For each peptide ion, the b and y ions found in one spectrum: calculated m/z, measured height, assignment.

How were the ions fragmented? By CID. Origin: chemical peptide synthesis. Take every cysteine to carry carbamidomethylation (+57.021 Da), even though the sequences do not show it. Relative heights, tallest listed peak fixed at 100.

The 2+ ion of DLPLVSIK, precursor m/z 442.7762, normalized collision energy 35
#1 229.118/25 b2
#2 260.197/1 y2
#3 326.171/1 b3
#4 328.721/100 y6++
#5 347.229/3 y3
#6 385.263/4 y7++
#7 538.324/3 b5
#8 559.381/2 y5
#9 625.356/2 b6
#10 656.434/74 y6

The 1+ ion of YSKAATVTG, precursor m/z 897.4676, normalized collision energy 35
#1 379.198/3 b3
#2 450.235/6 b4
#3 519.277/3 y6
#4 521.272/13 b5
#5 622.320/17 b6
#6 647.372/10 y7
#7 721.388/100 b7
#8 822.436/38 b8

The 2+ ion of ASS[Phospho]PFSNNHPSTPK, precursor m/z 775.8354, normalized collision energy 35
#1 244.166/3 y2
#2 345.213/2 y3
#3 432.245/2 y4
#4 491.241/3 y9++
#5 511.690/2 b9++
#6 529.298/16 y5
#7 564.775/2 y10++
#8 570.196/1 b5
#9 613.302/100 y11++
#10 666.357/2 y6
#11 696.801/9 y12++
#12 702.783/1 b13++
#13 740.317/2 y13++
#14 894.443/3 y8
#15 981.475/8 y9
#16 1022.373/9 b9
#17 1225.596/6 y11
#18 1307.505/2 b12

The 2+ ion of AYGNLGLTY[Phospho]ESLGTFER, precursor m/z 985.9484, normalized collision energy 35
#1 304.162/4 y2
#2 406.172/7 b4
#3 451.230/19 y3
#4 469.733/4 y8++
#5 519.256/16 b5
#6 552.278/12 y4
#7 576.278/6 b6
#8 591.247/10 y9++
#9 609.299/86 y5
#10 641.771/5 y10++
#11 689.362/10 b7
#12 698.313/7 y11++
#13 722.383/29 y6
#14 783.366/11 y13++
#15 790.409/14 b8
#16 809.415/40 y7
#17 840.387/13 y14++
#18 868.898/37 y15++
#19 938.458/49 y8
#20 950.430/22 y16++
#21 1033.439/15 b9
#22 1162.482/15 b10
#23 1181.487/68 y9
#24 1249.514/14 b11
#25 1282.535/100 y10
#26 1362.598/33 b12
#27 1395.619/38 y11
#28 1419.619/10 b13
#29 1452.641/90 y12
#30 1520.667/7 b14
#31 1565.725/15 y13
#32 1667.735/5 b15
#33 1679.768/1 y14
#34 1796.778/6 b16

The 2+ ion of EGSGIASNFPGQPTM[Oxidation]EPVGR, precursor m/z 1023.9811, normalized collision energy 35
#1 428.262/12 y4
#2 557.304/6 y5
#3 592.790/3 y11++
#4 666.324/3 y12++
#5 704.340/3 y6
#6 716.321/2 b8
#7 766.862/2 y14++
#8 802.380/5 y15++
#9 805.387/2 y7
#10 858.922/2 y16++
#11 863.389/15 b9
#12 887.433/4 y17++
#13 902.440/89 y8
#14 930.949/3 y18++
#15 959.460/4 y19++
#16 960.442/11 b10
#17 1030.499/2 y9
#18 1087.520/6 y10
#19 1145.522/23 b12
#20 1184.573/100 y11
#21 1331.641/18 y12
#22 1343.623/1 b14
#23 1445.684/8 y13
#24 1490.658/2 b15
#25 1532.716/14 y14
#26 1603.753/9 y15
#27 1619.701/5 b16
#28 1815.822/3 b18
#29 1872.843/2 b19

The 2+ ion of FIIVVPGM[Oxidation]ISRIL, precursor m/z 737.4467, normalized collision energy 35
#1 245.186/1 y2
#2 261.160/5 b2
#3 374.244/9 b3
#4 401.287/3 y3
#5 451.760/4 y8++
#6 473.312/23 b4
#7 488.319/3 y4
#8 501.294/3 y9++
#9 572.381/33 b5
#10 601.403/3 y5
#11 607.370/9 y11++
#12 615.357/23 b11++
#13 663.913/1 y12++
#14 669.433/1 b6
#15 671.899/30 b12++
#16 805.460/2 y7
#17 873.490/1 b8
#18 902.513/100 y8
#19 986.574/3 b9
#20 1001.581/20 y9
#21 1073.606/3 b10
#22 1100.650/9 y10
#23 1213.734/4 y11
#24 1229.708/7 b11

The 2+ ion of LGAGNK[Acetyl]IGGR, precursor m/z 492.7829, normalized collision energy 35
#1 171.113/10 b2
#2 175.119/13 y1
#3 232.140/12 y2
#4 242.150/23 b3
#5 289.162/86 y3
#6 292.164/2 b6++
#7 299.171/7 b4
#8 343.701/15 y6++
#9 348.706/5 b7++
#10 372.212/10 y7++
#11 377.216/5 b8++
#12 402.246/74 y4
#13 407.730/100 y8++
#14 413.214/15 b5
#15 436.241/64 y9++
#16 572.352/36 y5
#17 583.320/22 b6
#18 686.394/25 y6
#19 696.404/16 b7
#20 743.416/46 y7
#21 753.425/5 b8
#22 810.447/7 b9
#23 814.453/17 y8
#24 871.474/11 y9